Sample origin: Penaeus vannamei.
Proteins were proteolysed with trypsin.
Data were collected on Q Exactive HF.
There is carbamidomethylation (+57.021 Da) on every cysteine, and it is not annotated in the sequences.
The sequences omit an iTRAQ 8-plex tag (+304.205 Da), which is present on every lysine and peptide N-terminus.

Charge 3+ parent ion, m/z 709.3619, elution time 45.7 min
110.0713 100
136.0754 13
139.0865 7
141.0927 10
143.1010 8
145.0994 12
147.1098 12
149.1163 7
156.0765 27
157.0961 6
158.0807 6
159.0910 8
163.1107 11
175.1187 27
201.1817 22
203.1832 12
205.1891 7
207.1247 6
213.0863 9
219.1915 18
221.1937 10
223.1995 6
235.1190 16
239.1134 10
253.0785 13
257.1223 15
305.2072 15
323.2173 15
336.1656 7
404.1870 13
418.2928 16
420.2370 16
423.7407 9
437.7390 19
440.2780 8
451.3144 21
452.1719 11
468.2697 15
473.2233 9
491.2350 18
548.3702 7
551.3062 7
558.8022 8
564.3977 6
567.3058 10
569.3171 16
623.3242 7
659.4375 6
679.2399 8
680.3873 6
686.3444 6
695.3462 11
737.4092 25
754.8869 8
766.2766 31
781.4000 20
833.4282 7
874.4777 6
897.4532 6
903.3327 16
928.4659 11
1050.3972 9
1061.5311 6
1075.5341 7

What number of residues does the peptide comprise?
16 residues long.

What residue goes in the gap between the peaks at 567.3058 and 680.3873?
The gap amounts to 113.0815; the matching residue is leucine or isoleucine (L/I) at residue mass 113.0841.

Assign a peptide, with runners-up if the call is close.
DFIGHLEESGFVPHTH (99%)

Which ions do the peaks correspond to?
156.0765 is y1, 257.1223 is y2, 491.2350 is y4, 420.2370 is b1, 567.3058 is b2, 680.3873 is b3, 737.4092 is b4, 874.4777 is b5, 437.7390 is b5++, 558.8022 is b7++, 623.3242 is b8++, 695.3462 is b10++, 239.1134 is y2-H2O, 473.2233 is y4-H2O, 686.3444 is b10-H2O++, 336.1656 is PHT internal, 110.0713 is immonium H

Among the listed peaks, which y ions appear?
y1, y2 and y4.

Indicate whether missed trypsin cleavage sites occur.
No missed cleavages.

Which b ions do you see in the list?
b1, b2, b3, b4, b5, b7, b8 and b10.